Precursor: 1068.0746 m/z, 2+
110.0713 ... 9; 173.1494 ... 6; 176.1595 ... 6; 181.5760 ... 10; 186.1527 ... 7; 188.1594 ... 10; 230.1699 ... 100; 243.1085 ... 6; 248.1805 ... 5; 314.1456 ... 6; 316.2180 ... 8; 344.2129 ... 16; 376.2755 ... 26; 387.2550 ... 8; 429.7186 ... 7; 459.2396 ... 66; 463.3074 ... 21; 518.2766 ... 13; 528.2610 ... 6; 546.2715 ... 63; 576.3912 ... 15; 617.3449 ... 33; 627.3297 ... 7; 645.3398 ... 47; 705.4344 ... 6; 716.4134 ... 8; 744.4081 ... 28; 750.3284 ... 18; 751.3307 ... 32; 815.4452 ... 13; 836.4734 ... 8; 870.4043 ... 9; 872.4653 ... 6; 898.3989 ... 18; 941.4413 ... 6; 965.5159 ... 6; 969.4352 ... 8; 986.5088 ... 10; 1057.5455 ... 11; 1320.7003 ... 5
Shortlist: {"(+229.16)-NDSVVAGGGAIEMELSK(+229.16)": "high"}
Mods: a TMT 6/10/11-plex tag on the N-terminus and a TMT 6/10/11-plex tag on K17
Chemical formula: C85[13C]8H157N21[15N]2O31S
Calculated mass: 2134.1346 Da
Precursor error: +0.0 ppm
Backbone bonds with an ion: 15 of 16
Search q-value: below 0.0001
Protein's organism: Mus musculus
Measured neutral mass: 2134.135 Da
Marked peaks: whole tag at 230.1699, internal-AGGG at 243.1085, a1 at 316.2180, b1 at 344.2129, y1 at 376.2755, b2 at 459.2396, y2 at 463.3074, a3 at 518.2766, b3-H2O at 528.2610, b3 at 546.2715, y3 at 576.3912, a4 at 617.3449, b4-H2O at 627.3297, b4 at 645.3398, y4 at 705.4344, a5 at 716.4134, b5 at 744.4081, b6 at 815.4452, y5 at 836.4734, b7 at 872.4653, y6 at 965.5159, b9 at 986.5088, b10 at 1057.5455, y11 at 1320.7003

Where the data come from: In terms of species, the sample is from Mus musculus. Sample details: strain: C57BL/6J background; material: hippocampus; time: postnatal day 20; extract: total proteome (phospho-enrichment flow-through), high-pH reversed-phase fraction; tmt mix: 5 control and 5 Ndr1/2 double knockout hippocampi; fraction: high-pH fraction 4. Enzymatic digestion was performed using trypsin. Run on Orbitrap Eclipse, fragmented with HCD.